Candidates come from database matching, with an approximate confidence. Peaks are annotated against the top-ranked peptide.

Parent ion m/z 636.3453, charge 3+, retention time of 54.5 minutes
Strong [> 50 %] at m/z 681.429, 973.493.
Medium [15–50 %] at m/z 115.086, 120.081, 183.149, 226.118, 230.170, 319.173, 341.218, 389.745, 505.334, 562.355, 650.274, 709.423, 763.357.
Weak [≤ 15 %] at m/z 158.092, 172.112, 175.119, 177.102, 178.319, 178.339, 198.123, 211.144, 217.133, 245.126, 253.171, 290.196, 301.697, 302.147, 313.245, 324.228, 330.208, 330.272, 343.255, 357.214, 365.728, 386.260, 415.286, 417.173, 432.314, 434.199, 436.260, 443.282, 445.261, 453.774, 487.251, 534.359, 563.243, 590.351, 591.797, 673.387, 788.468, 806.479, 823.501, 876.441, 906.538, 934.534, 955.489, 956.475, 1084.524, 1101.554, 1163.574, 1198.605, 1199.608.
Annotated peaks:
175.119  y_1
319.173  y_3
434.199  y_4
563.243  y_5
650.274  y_6
763.357  y_7
876.441  y_8
973.493  y_9
487.251  y_9²⁺
1101.554  y_10
1198.605  y_11
505.334  b_2
253.171  b_2²⁺
562.355  b_3
709.423  b_4
806.479  b_5
934.534  b_6
158.092  y_1-NH3
245.126  y_2-NH3
302.147  y_3-NH3
417.173  y_4-NH3
955.489  y_9-H2O
956.475  y_9-NH3
1084.524  y_10-NH3
788.468  b_5-H2O
534.359  a_3
681.429  a_4
906.538  a_6
183.149  int. PI-CO
198.123  int. PQ-CO
211.144  int. PI
226.118  int. PQ
324.228  int. PIL
415.286  int. K[TMT6plex]G
120.081  F immonium
230.170  tag ion
1199.608  y_11 isotope
Candidate sequences:
#1 FK[TMT6plex]GFPQPILSEDGSR (prob. 99%)
Mods: a TMT 6/10/11-plex tag on K2; Molecular formula: C84[13C]4H136N21[15N]O25; Theoretical neutral mass: 1906.0152 Da; Share of listed intensity explained: 78%; Bonds covered: 12 of 14; Observed mass: 1906.014 Da; Residues whose order the peaks leave open: F1-K2, G13-S14

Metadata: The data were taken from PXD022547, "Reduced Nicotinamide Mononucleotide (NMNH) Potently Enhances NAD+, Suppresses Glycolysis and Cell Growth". Species of origin: Homo sapiens. Enzyme used for proteolysis: trypsin. These are HCD spectra acquired on Orbitrap Fusion Lumos.